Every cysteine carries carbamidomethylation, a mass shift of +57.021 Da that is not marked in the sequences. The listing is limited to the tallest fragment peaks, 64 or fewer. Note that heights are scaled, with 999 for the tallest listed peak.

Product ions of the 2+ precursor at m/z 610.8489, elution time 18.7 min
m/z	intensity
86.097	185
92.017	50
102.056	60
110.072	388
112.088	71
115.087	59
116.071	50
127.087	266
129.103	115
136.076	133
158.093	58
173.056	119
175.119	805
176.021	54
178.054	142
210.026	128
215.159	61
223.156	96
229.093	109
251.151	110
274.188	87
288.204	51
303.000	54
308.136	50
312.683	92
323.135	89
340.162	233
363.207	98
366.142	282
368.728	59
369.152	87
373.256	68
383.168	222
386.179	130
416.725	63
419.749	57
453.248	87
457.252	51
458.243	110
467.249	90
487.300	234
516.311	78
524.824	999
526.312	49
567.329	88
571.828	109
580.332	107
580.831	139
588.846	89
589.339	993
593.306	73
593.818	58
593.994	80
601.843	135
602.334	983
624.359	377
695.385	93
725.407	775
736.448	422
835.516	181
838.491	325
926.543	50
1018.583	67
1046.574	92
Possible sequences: {"[Carbamyl]-EGRVPLHTLR": "tentative"}
Peaks accounted for: imm L/I (86.10); imm E (102.06); imm H (110.07); imm R-NH3 (112.09); y1-NH3 (158.09); b1 (173.06); y1 (175.12); internal LH-CO (223.16); internal LH (251.15); y2 (288.20); y6²⁺ (368.73); b3-NH3 (369.15); b3 (386.18); b7²⁺ (416.73); b8-H2O²⁺ (458.24); b8²⁺ (467.25); y9-NH3²⁺ (516.31); y9²⁺ (524.82); y4 (526.31); prec-H2O²⁺ (601.84); prec-NH3²⁺ (602.33); b6 (695.39); y6 (736.45); y7 (835.52); a9 (1018.58); b9 (1046.57)

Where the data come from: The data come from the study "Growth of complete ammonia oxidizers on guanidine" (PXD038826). The sample derives from Candidatus Nitrospira inopinata. Digestion enzyme: trypsin. Spectra from Q Exactive HF, fragmentation method HCD.